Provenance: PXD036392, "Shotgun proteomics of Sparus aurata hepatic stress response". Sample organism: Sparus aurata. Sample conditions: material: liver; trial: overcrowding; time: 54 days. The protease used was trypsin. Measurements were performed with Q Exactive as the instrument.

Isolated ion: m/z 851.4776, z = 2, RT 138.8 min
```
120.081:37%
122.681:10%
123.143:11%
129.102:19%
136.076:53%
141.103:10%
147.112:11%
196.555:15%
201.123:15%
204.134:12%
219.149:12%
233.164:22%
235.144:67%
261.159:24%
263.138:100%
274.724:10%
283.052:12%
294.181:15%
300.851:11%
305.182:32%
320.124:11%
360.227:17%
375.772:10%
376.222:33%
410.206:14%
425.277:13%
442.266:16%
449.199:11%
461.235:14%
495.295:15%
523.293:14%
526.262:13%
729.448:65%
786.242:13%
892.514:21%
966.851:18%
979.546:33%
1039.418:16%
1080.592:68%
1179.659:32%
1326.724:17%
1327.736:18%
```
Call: YVLFVTSYPLTITGK
Chance of being right: 0.99
Chemical formula: C83H128N16O22
Precursor error: +1.0 ppm
Matched intensity: 77%
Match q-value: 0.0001
Species: Sparus aurata
Assignments:
- 120.081: Imm-F
- 129.102: y1-H2O
- 136.076: Imm-Y
- 147.112: y1
- 201.123: int VT
- 204.134: y2
- 233.164: int LF-CO
- 235.144: a2
- 261.159: int LF
- 263.138: b2
- 305.182: y3
- 360.227: int VLF
- 376.222: b3
- 425.277: int PLTI
- 449.199: int TSYP
- 495.295: a4
- 523.293: b4
- 729.448: y7
- 892.514: y8
- 979.546: y9
- 1080.592: y10
- 1179.659: y11
- 1326.724: y12
- 1327.736: y12+i